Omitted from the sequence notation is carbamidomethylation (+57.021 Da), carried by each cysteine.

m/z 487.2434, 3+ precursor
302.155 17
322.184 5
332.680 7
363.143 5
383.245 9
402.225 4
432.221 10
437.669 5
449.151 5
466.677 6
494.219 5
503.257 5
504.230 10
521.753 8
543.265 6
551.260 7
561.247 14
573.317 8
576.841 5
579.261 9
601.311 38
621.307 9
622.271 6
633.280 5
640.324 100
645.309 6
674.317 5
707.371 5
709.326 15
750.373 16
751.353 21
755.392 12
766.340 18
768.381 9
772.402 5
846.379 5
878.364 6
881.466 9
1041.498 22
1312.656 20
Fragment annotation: 383.245: y3, 543.265: y4, 640.324: y5, 768.381: y6, 881.466: y7, 1041.498: y8, 621.307: y10(2+), 1312.656: y11, 579.261: b5, 751.353: y6-17, 302.155: b3-18, 561.247: b5-18, 494.219: int. PCHV
Rank 1: FATVCIQPCHVK (confidence 0.99)
Theoretical neutral mass: 1458.7112 Da
Error: -1.9 ppm
Intensity explained: 52%
Bonds covered: 8 of 11
Precursor neutral mass: 1458.708 Da
Order not fixed by the main ion series: T3-V4, H10-K12

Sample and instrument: Material from Adineta vaga was analysed. Sample details: material: whole animal soluble protein extract. Digestion of the proteins employed trypsin. The instrument used was timsTOF Pro.